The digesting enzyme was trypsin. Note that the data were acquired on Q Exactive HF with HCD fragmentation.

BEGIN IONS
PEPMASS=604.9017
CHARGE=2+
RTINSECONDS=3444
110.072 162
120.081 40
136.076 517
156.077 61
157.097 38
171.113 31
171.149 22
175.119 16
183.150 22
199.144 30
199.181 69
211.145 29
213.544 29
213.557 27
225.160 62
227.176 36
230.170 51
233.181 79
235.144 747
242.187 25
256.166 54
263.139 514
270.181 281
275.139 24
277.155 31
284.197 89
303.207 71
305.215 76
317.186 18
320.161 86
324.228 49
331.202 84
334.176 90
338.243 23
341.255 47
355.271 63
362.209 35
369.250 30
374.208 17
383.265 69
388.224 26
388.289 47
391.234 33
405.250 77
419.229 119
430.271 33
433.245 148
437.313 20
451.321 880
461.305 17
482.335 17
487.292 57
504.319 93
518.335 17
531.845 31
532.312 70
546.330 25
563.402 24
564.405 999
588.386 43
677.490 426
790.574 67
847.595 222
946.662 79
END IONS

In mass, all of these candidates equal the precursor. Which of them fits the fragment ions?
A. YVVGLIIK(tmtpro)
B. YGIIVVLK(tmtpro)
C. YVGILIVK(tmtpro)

Option A: YVVGLIIK(tmtpro).

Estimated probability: 0.99
Assigned peaks:
m/z 451.321: y1
m/z 564.405: y2
m/z 677.490: y3
m/z 790.574: y4
m/z 847.595: y5
m/z 946.662: y6
m/z 263.139: b2
m/z 362.209: b3
m/z 419.229: b4
m/z 532.312: b5
m/z 235.144: a2
m/z 391.234: a4
m/z 504.319: a5
m/z 157.097: internal-VG
m/z 171.113: internal-GL
m/z 171.149: internal-VV-28
m/z 199.144: internal-VV
m/z 199.181: internal-LI-28
m/z 227.176: internal-LI
m/z 256.166: internal-VVG
m/z 270.181: internal-VGL
m/z 284.197: internal-GLI
m/z 369.250: internal-VVGL
m/z 383.265: internal-VGLI
m/z 136.076: imm. Y
m/z 305.215: intact tag